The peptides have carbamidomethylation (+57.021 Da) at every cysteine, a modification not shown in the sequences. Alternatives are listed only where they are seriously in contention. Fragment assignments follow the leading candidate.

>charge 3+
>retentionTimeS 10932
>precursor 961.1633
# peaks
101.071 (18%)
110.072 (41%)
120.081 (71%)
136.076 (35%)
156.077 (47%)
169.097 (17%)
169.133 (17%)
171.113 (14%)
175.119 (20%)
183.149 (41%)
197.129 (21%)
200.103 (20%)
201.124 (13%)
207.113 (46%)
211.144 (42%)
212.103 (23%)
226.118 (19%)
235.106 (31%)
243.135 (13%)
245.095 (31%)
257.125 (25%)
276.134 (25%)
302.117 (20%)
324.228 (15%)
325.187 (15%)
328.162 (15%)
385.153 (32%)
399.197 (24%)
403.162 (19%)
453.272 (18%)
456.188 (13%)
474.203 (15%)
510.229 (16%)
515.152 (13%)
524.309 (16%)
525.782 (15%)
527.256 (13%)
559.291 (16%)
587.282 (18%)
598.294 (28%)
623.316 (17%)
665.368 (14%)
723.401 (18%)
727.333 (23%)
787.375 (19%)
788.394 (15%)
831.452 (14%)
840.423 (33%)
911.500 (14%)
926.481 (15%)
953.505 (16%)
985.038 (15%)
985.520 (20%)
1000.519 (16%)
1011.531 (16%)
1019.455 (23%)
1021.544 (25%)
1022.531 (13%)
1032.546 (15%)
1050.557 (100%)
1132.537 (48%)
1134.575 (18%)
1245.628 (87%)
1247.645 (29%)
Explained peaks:
m/z 156.077: y1 +H
m/z 257.125: y2 +T
m/z 328.162: y3 +A
m/z 399.197: y4 +A
m/z 200.103: y4++
m/z 527.256: y5 +Q
m/z 598.294: y6 +A
m/z 727.333: y7 +E
m/z 840.423: y8 +L
m/z 953.505: y9 +L
m/z 1050.557: y10 +P
m/z 525.782: y10++
m/z 235.106: b2 +SF
m/z 510.229: b4 +FQ
m/z 1019.455: b9
m/z 1132.537: b10 +L
m/z 1245.628: b11 +L
m/z 623.316: b11++
m/z 1032.546: y10-H2O
m/z 207.113: a2
m/z 183.149: internal LP-CO
m/z 211.144: internal LP
m/z 243.135: internal LE
m/z 245.095: internal PM[Oxidation]
m/z 276.134: internal FQ
m/z 302.117: internal PM[Oxidation]G
m/z 324.228: internal LLP
m/z 403.162: internal PM[Oxidation]GT
m/z 453.272: internal PLLE
m/z 474.203: internal PM[Oxidation]GTA
m/z 524.309: internal PLLEA
m/z 587.282: internal PM[Oxidation]GTAL
m/z 101.071: imm. Q
m/z 110.072: imm. H
m/z 120.081: imm. F
Rank 1: SFFQAATEHLLPM[Oxidation]GTALPLLEAQAATH [99%]
Calculated monoisotopic mass: 2880.4480 Da
Error: +7.0 ppm
Bonds covered: 15 of 26
Protein's organism: Homo sapiens

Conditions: The analysed material came from Homo sapiens. Experimental condition: material: breast tumour tissue (FFPE) spiked with super-SILAC mix. MS2 fragmentation method: HCD.